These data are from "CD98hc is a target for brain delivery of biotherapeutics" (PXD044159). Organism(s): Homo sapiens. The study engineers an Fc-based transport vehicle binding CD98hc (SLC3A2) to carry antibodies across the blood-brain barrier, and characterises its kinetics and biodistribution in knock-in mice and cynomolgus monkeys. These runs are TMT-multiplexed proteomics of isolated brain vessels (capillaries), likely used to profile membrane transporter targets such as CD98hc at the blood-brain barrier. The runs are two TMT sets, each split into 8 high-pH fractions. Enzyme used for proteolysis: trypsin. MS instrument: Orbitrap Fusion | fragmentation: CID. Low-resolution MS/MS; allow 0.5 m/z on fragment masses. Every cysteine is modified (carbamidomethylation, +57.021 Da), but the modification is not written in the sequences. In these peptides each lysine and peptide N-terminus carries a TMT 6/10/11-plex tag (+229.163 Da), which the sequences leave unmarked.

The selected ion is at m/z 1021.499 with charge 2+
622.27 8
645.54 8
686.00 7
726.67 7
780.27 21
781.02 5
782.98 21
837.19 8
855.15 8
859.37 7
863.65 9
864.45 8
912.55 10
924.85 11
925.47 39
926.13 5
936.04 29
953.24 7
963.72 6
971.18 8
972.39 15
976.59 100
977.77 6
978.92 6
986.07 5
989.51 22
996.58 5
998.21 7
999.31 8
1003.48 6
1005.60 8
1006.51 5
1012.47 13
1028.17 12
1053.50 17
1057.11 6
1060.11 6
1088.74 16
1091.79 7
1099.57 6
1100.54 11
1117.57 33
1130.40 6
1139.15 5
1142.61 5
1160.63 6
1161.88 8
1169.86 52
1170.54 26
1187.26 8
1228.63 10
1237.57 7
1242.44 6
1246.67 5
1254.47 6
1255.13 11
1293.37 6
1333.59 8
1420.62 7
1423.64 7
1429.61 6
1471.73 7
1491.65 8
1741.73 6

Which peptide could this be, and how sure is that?
1. ASYASTDQPSWMELAR | 0.99

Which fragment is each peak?
- 622.27: b_4
- 925.47: b_7
- 972.39: y_8-NH3
- 989.51: y_8
- 1012.47: prec-H2O^2+
- 1053.50: b_8
- 1099.57: y_9-H2O
- 1100.54: y_9-NH3
- 1117.57: y_9
- 1237.57: b_10
- 1333.59: y_11
- 1420.62: y_12
- 1423.64: b_11
- 1491.65: y_13
- 1741.73: y_15

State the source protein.
CRACD-like protein (CRACDL, Q6NV74), residues 933 to 948.

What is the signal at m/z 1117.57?
That's y_9 at m/z 1117.57, in other words the last 9 residues (QPSWMELAR), charge 1+.